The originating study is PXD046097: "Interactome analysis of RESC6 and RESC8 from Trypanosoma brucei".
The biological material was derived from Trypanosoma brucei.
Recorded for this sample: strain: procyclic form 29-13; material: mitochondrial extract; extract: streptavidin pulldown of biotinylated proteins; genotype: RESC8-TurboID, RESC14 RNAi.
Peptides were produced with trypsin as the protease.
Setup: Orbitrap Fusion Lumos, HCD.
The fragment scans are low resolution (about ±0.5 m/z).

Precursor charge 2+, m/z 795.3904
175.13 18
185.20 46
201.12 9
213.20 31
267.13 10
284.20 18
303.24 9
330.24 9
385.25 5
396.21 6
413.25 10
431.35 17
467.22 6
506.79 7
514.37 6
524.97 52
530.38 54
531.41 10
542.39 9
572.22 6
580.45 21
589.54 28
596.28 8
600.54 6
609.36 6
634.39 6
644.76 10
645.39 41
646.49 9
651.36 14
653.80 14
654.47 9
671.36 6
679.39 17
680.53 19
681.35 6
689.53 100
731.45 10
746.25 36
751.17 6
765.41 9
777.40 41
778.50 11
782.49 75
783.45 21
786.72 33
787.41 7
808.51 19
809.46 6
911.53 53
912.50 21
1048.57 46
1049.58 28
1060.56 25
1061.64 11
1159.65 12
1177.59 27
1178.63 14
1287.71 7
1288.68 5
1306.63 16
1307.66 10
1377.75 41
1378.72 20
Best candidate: VIAEEHEHDVQQR 0.99
Mods: none | Theoretical neutral mass: 1588.7594 Da | Precursor mass error: +4.3 ppm | Intensity explained: 84% | Bonds covered: 12 of 12 | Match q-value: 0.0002 | Protein: ODAD1 central coiled coil region domain-containing protein (Tb11.01.7750, Q381H7) | Position in protein: 351-363 | Observed mass: 1588.766 Da | Stretches of unproven order: none
Annotated peaks: 175.13 is y1; 185.20 is a2; 213.20 is b2; 284.20 is b3; 303.24 is y2; 385.25 is a4; 413.25 is b4 or y3-H2O; 431.35 is y3; 514.37 is a5; 524.97 is y8++; 530.38 is y4; 531.41 is y4 isotope; 542.39 is b5; 580.45 is b10++ or y9-H2O++; 589.54 is y9++; 645.39 is y5; 646.49 is y5 isotope; 653.80 is y10++; 679.39 is b6; 680.53 is y11-H2O++; 689.53 is y11++; 746.25 is y12++; 765.41 is y6-NH3; 782.49 is y6; 783.45 is y6 isotope; 786.72 is prec-H2O++; 808.51 is b7; 809.46 is b7 isotope; 911.53 is y7; 912.50 is y7 isotope; 1048.57 is y8; 1049.58 is y8 isotope; 1060.56 is b9; 1061.64 is b9 isotope; 1159.65 is b10; 1177.59 is y9; 1178.63 is y9 isotope; 1287.71 is b11; 1306.63 is y10; 1307.66 is y10 isotope; 1377.75 is y11; 1378.72 is y11 isotope